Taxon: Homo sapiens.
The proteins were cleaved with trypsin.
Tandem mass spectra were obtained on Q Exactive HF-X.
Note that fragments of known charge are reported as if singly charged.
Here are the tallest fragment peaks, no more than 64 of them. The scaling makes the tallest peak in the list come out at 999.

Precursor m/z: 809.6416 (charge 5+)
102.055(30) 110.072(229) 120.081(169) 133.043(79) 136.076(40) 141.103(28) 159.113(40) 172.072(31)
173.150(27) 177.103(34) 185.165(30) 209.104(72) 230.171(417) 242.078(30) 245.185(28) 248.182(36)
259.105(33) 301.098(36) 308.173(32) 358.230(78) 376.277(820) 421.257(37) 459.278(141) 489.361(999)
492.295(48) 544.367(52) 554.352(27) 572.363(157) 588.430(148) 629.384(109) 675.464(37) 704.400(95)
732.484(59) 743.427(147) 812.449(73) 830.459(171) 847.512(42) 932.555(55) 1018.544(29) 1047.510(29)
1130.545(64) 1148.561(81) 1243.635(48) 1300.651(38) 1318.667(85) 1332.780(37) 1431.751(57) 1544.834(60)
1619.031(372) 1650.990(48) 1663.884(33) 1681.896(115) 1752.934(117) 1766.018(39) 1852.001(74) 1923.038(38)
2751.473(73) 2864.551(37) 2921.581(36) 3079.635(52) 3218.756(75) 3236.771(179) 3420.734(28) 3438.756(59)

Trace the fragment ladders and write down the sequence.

The precursor m/z of 809.6416 at charge 5+ translates to a neutral mass of 4043.172 Da.

y series, C-terminal residue first, counted from water plus a proton (19.018):
y1 376.277: +357.259 = K(+229.16)
y2 489.361: +113.084 = L/I
y3 588.430: +99.069 = V
y4 675.464: +87.034 = S
y5 732.484: +57.020 = G
y6 847.512: +115.028 = D
y? 1650.990: +803.478 = a stretch of undetermined residues
y? 1766.018: +115.028 = D
Gap from the last y ion to MH+: 2278.16 = a stretch of undetermined residues

Starting from a proton (1.007), the b series reads from the N-terminus:
b1 358.230: +357.223 = Q with the terminal +229.16
b2 459.278: +101.048 = T
b3 572.363: +113.085 = L/I
b4 629.384: +57.021 = G
b5 743.427: +114.043 = N
b6 830.459: +87.032 = S
b8 1047.510: +217.051 = a gap consistent with C(+57.02) + G
b9 1148.561: +101.051 = T
b11 1318.667: +170.106 = a gap consistent with A + V, or G + L/I
b12 1431.751: +113.084 = L/I
b13 1544.834: +113.083 = L/I
b14 1681.896: +137.062 = H
b15 1752.934: +71.038 = A
b16 1852.001: +99.067 = V
b17 1923.038: +71.037 = A
b? 2751.473: +828.435 = a stretch of undetermined residues
b? 2864.551: +113.078 = L/I
b? 2921.581: +57.030 = G

Joining the ladders at b 1923.038 and y 1766.018: 356.13 = a stretch of undetermined residues
Joining the ladders at b 2751.473 and y 1650.990: 357.28 = K(+229.16)
Joining the ladders at b 2921.581 and y 847.512: 276.09 = a gap consistent with E + F, or E + M(+15.99)

These steps get as far as [TMT6plex]-QTLGNS<217.051>T<170.106>LLHAVA<356.13>DK[TMT6plex]LG<276.09>DGSVLK[TMT6plex], leaving the gaps open. Any L could be I.

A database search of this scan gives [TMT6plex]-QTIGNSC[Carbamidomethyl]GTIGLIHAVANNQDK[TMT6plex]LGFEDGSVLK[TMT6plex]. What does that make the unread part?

The gap of 217.051 is C[Carbamidomethyl]G, calculated 217.052.
The gap of 170.106 is IG, calculated 170.106.
The gap of 356.13 is NNQ, calculated 356.144.
The gap of 276.09 is FE, calculated 276.111.
The whole peptide comes to 4043.172 Da, against 4043.172 measured.

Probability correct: 0.99
Identified fragments: 376.28 y1 +K[TMT6plex], 489.36 y2 +L, 245.19 y2 2+, 588.43 y3 +V, 675.46 y4 +S, 732.48 y5 +G, 847.51 y6 +D, 1650.99 y11, 1766.02 y12 +D, 358.23 b1 +[TMT6plex]-Q, 459.28 b2 +T, 572.36 b3 +I, 629.38 b4 +G, 743.43 b5 +N, 830.46 b6 +S, 1047.51 b8 +C[Carbamidomethyl]G, 1148.56 b9 +T, 1318.67 b11 +IG, 1431.75 b12 +L, 1544.83 b13 +I, 1681.90 b14 +H, 1752.93 b15 +A, 1852.00 b16 +V, 1923.04 b17 +A, 2751.47 b22, 2864.55 b23 +L, 2921.58 b24 +G, 554.35 b3-H2O, 812.45 b6-H2O, 1130.55 b9-H2O, 1243.64 b10-H2O, 1300.65 b11-H2O, 1663.88 b14-H2O, 3438.76 b29-H2O, 544.37 a3, 172.07 internal GN, 209.10 internal HA, 259.11 internal GNS, 308.17 internal HAV, 421.26 internal GLIH, 102.06 imm(E), 110.07 imm(H), 120.08 imm(F), 133.04 imm(C(cam)), 230.17 tag ion